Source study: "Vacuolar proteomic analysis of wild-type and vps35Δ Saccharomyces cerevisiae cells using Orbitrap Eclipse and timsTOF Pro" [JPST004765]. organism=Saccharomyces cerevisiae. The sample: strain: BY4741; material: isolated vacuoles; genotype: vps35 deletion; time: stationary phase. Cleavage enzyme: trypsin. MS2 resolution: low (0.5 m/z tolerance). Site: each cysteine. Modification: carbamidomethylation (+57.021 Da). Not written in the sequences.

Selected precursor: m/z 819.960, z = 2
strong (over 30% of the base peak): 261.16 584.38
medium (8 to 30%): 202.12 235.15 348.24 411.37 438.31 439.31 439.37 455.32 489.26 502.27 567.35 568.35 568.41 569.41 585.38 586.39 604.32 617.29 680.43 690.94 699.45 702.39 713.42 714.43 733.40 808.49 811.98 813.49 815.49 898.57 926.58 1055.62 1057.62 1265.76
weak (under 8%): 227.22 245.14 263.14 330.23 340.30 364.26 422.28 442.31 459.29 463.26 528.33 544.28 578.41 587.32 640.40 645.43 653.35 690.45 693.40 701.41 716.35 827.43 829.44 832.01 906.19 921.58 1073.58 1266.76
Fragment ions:
b2 227.22
y2 261.16
b3 340.30
a4 411.37
b4 439.37
y5-NH3 567.35
b5 568.41
y5 584.38
y5 isotope 585.38
b6 699.45
y6 713.42
y7-H2O 808.49
b8 813.49
a9 898.57
b9 926.58
b10 1055.62
b12 1265.76
b12 isotope 1266.76
Best hit: LLIVEMGGLEPLINQ
Certainty: very strong, 99%
Molecular formula: C74H127N17O22S
Explained intensity: 47%
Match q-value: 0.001
Source protein: Vacuolar protein 8 (VAC8, P39968)